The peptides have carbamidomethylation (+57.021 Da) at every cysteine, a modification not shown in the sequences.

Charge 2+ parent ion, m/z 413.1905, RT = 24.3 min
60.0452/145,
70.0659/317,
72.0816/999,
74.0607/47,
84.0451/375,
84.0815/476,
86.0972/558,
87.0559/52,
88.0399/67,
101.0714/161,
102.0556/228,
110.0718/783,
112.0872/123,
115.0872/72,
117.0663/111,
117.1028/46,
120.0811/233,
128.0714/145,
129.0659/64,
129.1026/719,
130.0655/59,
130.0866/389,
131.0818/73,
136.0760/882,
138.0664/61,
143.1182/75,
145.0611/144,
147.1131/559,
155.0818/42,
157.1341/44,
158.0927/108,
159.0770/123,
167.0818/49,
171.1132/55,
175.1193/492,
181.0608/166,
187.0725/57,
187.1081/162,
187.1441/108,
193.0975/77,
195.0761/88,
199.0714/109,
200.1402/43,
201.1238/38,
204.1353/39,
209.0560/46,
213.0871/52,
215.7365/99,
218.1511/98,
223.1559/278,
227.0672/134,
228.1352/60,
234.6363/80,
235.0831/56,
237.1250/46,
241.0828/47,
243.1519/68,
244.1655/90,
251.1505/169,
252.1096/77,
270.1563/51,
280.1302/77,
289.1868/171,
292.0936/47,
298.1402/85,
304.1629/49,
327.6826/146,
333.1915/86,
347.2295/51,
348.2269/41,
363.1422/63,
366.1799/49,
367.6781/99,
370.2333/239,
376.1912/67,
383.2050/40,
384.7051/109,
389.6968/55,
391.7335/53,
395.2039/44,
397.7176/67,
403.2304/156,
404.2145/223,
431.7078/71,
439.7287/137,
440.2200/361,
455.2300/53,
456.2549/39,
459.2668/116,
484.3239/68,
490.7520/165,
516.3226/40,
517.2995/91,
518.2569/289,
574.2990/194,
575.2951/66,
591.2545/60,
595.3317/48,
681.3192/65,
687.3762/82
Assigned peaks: 175.1193 = y1+ | 304.1629 = y2+ | 403.2304 = y3+ | 518.2569 = y4+ | 681.3192 = y5+ | 145.0611 = b2+ | 158.0927 = y1-NH3+ | 60.0452 = a1+ | 117.0663 = a2+ | 280.1302 = a3+ | 72.0816 = Imm-V | 84.0451 = Imm-E-H2O | 88.0399 = Imm-D | 102.0556 = Imm-E | 112.0872 = Imm-R-NH3 | 136.0760 = Imm-Y
Assignment: SGYDVER [very high]
Modifications: none
Formula: C34H52N10O14
Calculated mass: 824.3664 Da
Error: +0.0 ppm
Backbone bonds with an ion: 5 of 6
Source protein: PsbP C-terminal domain-containing protein (Esi_0149_0066, D7FKW7)
Observed mass: 824.366 Da
Residues the ladder does not order: S1-G2
Probable co-eluting peptide: HLDLNGR [z=2] - 251.1505 = b2+ | 366.1799 = b3+ | 459.2668 = y4+ | 574.2990 = y5+ | 687.3762 = y6+

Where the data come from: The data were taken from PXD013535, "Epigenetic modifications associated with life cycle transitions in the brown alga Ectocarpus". Material from Ectocarpus siliculosus was analysed. Sample details: strain: Ec32; material: histones from isolated nuclei; extract: acid-extracted histones, SDS-PAGE gel band, protease digest. Peptides were generated by digestion with trypsin. Instrument: Q Exactive HF-X, HCD.